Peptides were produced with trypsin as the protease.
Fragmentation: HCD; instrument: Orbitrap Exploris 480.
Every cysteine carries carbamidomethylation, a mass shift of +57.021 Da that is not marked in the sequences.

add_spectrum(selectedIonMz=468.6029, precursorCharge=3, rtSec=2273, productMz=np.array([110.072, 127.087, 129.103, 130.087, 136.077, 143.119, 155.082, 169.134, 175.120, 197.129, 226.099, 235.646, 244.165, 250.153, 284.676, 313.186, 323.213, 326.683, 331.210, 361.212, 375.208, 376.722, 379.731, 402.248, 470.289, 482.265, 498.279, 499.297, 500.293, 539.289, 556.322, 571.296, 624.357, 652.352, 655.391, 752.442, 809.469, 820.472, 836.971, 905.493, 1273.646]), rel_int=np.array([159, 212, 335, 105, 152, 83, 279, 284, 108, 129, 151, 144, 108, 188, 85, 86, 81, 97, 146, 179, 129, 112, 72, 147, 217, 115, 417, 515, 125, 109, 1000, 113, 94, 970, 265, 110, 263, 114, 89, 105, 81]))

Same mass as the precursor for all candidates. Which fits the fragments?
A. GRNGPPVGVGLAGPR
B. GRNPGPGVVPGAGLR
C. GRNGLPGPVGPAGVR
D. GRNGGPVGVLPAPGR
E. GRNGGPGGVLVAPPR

Select C (GRNGLPGPVGPAGVR). Matched b and y ions by option: 1 for A, 1 for B, 15 for C, 1 for D and 1 for E.

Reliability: 99%
Identified fragments:
- 127.087: int PG-CO
- 155.082: int PG
- 169.134: int PV-CO
- 175.120: y1
- 197.129: int PV
- 250.153: y5 2+
- 326.683: b7 2+
- 331.210: y3
- 375.208: b8 2+
- 376.722: y8 2+
- 402.248: y4
- 498.279: b5
- 499.297: y5
- 539.289: y6-NH3
- 556.322: y6
- 624.357: a7
- 652.352: b7
- 655.391: y7
- 752.442: y8
- 809.469: y9
- 905.493: b10